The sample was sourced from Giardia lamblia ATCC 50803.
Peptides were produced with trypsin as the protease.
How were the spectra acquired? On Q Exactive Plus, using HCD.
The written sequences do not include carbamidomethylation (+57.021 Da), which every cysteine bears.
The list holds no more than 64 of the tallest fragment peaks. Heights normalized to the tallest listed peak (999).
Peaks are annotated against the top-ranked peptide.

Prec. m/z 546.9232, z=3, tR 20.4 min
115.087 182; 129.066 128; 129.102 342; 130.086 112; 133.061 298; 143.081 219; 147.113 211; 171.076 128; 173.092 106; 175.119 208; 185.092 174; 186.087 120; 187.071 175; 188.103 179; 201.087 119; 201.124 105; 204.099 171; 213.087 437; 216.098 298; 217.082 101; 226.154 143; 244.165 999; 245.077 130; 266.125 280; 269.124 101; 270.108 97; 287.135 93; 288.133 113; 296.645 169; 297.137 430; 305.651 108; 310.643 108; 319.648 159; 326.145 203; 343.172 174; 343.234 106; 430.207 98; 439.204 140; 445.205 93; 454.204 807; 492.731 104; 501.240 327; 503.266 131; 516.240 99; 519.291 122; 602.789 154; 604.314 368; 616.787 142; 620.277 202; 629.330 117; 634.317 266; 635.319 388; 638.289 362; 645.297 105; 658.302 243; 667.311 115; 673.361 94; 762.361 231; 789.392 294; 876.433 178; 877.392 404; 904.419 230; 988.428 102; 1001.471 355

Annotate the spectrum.
y1 +K = 147.113, y2 +P = 244.165, y3 +V = 343.234, y4 +C = 503.266, y5 +T = 604.314, y7 +GQ = 789.392, y8 +D = 904.419, y9 +P = 1001.471, y9(2+) = 501.240, b3 +STH = 326.145, b4 +Q = 454.204, b6 +PS = 638.289, b6(2+) = 319.648, y1-18 = 129.102, y1-17 = 130.086, y2-18 = 226.154, y9-17(2+) = 492.731, b2-18 = 171.076, b6-18 = 620.277, b6-18(2+) = 310.643, internal GQT-18 = 269.124, internal PDG = 270.108, internal GQT = 287.135

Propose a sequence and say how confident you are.
STHQPSPDGQTCVPK
Posterior probability: 0.99

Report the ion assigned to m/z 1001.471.
The peak at m/z 1001.471 is the ion y9, which here means the last 9 residues (PDGQTCVPK), charge 1+.

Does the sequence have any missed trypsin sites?
It has none.